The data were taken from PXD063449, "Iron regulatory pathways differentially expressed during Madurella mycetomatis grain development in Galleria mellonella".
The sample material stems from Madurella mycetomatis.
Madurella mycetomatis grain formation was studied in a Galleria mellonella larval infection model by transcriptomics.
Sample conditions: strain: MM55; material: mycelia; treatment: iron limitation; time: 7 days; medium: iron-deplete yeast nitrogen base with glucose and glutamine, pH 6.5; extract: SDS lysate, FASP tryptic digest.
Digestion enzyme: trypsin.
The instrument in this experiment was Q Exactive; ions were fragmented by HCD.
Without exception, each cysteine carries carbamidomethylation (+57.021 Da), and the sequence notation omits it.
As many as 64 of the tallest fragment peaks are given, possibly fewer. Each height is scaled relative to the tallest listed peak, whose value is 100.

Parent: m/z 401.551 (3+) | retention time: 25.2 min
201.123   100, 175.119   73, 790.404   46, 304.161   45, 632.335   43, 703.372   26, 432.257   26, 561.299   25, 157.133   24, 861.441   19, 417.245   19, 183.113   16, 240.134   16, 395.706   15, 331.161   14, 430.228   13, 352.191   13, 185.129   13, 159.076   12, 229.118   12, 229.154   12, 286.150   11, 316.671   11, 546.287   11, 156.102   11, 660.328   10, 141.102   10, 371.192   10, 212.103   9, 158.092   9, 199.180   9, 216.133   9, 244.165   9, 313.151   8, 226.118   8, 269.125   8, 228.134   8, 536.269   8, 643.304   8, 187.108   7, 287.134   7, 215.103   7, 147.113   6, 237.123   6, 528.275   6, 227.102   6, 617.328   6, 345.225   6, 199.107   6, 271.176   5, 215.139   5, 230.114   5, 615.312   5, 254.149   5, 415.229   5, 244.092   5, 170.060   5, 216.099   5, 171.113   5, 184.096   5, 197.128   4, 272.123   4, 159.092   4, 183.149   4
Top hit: DLLASAAEKER (high)
Elemental formula: C50H87N15O19; Monoisotopic mass: 1201.6303 Da; Matched intensity: 63%; Bonds covered: 9 of 10; Species: Madurella mycetomatis; Neutral mass: 1201.631 Da
What each peak is: 175.12 is y1, 304.16 is y2, 432.26 is y3, 561.30 is y4, 632.34 is y5, 316.67 is y5++, 703.37 is y6, 352.19 is y6++, 790.40 is y7, 395.71 is y7++, 861.44 is y8, 229.12 is b2, 158.09 is y1-NH3, 286.15 is y2-H2O, 287.13 is y2-NH3, 415.23 is y3-NH3, 615.31 is y5-NH3, 201.12 is a2, 157.13 is int LA-CO, 159.08 is int AS, 185.13 is int LA, 212.10 is int ASA-H2O, 230.11 is int ASA, 272.12 is int AAE